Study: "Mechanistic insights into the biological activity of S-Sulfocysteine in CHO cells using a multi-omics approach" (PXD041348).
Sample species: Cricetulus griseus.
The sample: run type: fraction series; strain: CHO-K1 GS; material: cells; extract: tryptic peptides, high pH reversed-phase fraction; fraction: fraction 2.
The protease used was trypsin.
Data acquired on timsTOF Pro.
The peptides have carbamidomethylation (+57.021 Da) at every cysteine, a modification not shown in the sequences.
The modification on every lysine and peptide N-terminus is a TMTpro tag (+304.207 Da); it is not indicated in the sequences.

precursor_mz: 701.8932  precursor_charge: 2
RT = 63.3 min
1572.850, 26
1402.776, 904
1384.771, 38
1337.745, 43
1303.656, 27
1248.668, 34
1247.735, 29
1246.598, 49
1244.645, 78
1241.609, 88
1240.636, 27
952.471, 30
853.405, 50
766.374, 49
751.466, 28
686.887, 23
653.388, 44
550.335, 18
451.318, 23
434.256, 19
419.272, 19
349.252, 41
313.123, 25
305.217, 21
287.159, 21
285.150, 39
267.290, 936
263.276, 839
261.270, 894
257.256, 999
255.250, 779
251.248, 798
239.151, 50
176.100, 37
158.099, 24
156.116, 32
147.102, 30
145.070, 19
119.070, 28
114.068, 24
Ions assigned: y1 +K at 451.318 | y4 +NSV at 751.466 | b1 +E at 434.256 | b4 +SMN at 766.374 | b5 +S at 853.405 | b6 +V at 952.471 | parent at 1402.776 | intact tag at 305.217
Peptide matches:
  ESMNSVK (confidence 90%)
Mods: only the fixed ones
Elemental formula: C47[13C]14H105N11[15N]4O19S
Calculated mass: 1401.7783 Da
Share of listed intensity explained: 15%
Backbone bonds with an ion: 5 of 6
Order taken from the database: S2-M3